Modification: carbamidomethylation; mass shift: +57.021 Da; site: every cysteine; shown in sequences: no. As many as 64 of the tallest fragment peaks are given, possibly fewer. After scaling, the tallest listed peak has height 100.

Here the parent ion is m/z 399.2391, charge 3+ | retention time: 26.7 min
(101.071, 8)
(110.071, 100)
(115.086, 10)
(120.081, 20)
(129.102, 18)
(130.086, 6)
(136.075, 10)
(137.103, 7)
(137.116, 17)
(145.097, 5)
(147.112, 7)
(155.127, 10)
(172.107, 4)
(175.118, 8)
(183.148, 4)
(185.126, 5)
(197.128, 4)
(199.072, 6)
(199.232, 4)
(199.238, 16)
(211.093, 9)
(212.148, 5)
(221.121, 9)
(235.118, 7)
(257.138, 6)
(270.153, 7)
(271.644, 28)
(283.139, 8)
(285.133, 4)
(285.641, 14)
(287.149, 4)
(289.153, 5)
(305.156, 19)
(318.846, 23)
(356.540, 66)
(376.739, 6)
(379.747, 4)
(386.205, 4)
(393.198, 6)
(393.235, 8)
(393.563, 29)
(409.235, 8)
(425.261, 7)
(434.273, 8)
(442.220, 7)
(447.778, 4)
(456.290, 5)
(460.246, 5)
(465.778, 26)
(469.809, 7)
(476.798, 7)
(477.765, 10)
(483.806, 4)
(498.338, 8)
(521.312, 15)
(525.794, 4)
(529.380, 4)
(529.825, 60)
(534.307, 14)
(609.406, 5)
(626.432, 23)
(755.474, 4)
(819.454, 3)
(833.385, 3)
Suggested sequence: HFREPIRLK
Confidence: 99%
PTMs: none; Elemental formula: C55H90N18O12; Monoisotopic mass: 1194.6986 Da; Error: -2.6 ppm; Matched intensity: 44%; Bond coverage: 6 of 8; Source protein: Membrane-associated guanylate kinase, WW and PDZ domain-containing protein 3 (MAGI3, Q5TCQ9); Residues: 93-101; Taxon: Homo sapiens; Neutral mass: 1194.695 Da; Residues the ladder does not order: I6-L8
Fragment annotation: H immonium (110.071), y_8^2 (529.825), p-NH3^3 (393.563), y_5 (626.432), F immonium (120.081), y_1-H2O (129.102), y_8-NH3^2 (521.312), b_4^2 (285.641), b_3^2 (221.121), p-H2O^3 (393.235), y_1 (147.112), y_1-NH3 (130.086), a_2 (257.138), y_7^2 (456.290), b_7-NH3^2 (460.246), y_5-NH3 (609.406), b_2 (285.133), y_6 (755.474), y_4 (529.380), y_7-NH3^2 (447.778)

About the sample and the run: Derived from Homo sapiens. The sample: strain: HEK293; material: cells; method: SILAC labelling; fraction: 04. Protein cleavage by trypsin. How were the ions fragmented? By HCD.